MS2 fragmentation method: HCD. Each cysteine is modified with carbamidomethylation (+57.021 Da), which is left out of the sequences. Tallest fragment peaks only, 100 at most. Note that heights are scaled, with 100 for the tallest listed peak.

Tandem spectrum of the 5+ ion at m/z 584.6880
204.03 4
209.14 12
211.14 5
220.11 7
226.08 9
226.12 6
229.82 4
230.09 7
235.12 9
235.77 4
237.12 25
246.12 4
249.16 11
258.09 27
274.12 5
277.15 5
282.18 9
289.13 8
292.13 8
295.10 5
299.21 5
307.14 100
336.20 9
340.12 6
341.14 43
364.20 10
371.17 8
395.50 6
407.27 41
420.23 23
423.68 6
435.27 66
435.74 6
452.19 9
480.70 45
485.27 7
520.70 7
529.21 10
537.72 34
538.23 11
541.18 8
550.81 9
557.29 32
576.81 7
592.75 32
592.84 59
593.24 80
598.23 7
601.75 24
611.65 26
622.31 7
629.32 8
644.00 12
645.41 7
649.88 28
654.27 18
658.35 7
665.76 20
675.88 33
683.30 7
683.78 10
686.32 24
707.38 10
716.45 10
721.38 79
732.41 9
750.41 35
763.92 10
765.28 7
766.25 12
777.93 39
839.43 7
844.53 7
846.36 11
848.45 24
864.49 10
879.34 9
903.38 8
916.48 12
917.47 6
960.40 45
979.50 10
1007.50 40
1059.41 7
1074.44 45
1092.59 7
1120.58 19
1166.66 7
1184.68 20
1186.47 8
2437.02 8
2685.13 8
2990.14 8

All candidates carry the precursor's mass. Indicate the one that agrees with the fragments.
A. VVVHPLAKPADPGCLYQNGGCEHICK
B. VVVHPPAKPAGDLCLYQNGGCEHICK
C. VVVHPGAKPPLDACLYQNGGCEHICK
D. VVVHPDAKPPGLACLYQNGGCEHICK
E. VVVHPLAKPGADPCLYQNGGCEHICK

(E)

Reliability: 99%
Annotation: 211.14 is int PL; 226.12 is int PGA; 230.09 is int PC-CO; 235.12 is int HP; 249.16 is int LY-CO; 258.09 is int PC; 274.12 is int CL; 277.15 is int LY; 282.18 is b8+++; 289.13 is y2-H2O; 292.13 is int YQ; 307.14 is y2; 336.20 is int VVH; 341.14 is int PGAD; 371.17 is int PCL; 407.27 is a4; 420.23 is y3; 423.68 is y6++; 435.27 is b4; 452.19 is y7++; 480.70 is y8++; 529.21 is y9-NH3++; 537.72 is y9++; 557.29 is y4; 592.75 is y10-H2O++; 592.84 is b12++; 593.24 is y10-NH3++; 598.23 is int PGADPC; 601.75 is y10++; 645.41 is b6; 683.30 is y11++; 686.32 is y5; 716.45 is b7; 721.38 is b14++; 777.93 is b15++; 844.53 is b8; 846.36 is y6; 903.38 is y7; 960.40 is y8; 1074.44 is y9; 1166.66 is b12-H2O; 1184.68 is b12